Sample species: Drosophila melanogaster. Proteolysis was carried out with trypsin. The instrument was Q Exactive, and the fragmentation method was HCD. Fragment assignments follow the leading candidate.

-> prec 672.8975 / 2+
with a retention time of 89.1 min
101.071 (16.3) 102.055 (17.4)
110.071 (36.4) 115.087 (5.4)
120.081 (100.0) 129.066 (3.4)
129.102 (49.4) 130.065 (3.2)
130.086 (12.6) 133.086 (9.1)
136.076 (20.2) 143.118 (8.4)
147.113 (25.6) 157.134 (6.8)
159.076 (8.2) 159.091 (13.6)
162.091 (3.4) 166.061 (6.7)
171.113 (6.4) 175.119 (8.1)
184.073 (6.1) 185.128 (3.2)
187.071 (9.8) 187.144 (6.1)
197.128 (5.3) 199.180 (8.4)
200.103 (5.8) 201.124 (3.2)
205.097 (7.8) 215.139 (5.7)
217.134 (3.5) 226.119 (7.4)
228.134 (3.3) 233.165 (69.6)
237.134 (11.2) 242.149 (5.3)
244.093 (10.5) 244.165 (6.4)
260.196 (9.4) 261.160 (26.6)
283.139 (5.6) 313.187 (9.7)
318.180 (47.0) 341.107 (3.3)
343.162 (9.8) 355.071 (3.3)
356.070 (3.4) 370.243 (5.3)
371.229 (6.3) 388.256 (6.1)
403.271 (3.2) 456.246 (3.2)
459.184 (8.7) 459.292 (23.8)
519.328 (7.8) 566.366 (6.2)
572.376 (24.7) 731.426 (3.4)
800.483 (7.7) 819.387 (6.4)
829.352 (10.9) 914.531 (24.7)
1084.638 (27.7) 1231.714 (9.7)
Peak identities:
* 101.071 = immonium Q
* 102.055 = immonium E
* 120.081 = immonium F
* 129.102 = y1-H2O
* 130.086 = y1-NH3
* 143.118 = internal GL-CO
* 147.113 = y1
* 157.134 = internal LA-CO
* 171.113 = internal GL
* 185.128 = internal LA
* 200.103 = internal AQ
* 205.097 = internal FG
* 228.134 = internal LN
* 233.165 = a2
* 242.149 = internal QI
* 244.093 = internal NE
* 260.196 = y2
* 261.160 = b2
* 313.187 = internal LAQ
* 318.180 = b3
* 343.162 = internal NEV
* 370.243 = y3-H2O
* 371.229 = y3-NH3
* 388.256 = y3
* 456.246 = internal LNEV
* 459.292 = y4
* 572.376 = y5
* 800.483 = y7
* 914.531 = y8
* 1084.638 = y10
* 1231.714 = y11
Putative peptide: IFGLNEVLAQIK
Confidence: 99%
Mods: none | Chemical formula: C63H105N15O17 | Calculated monoisotopic mass: 1343.7813 Da | Bonds covered: 10 of 11 | Precursor neutral mass: 1343.780 Da | Residues the ladder does not order: E6-V7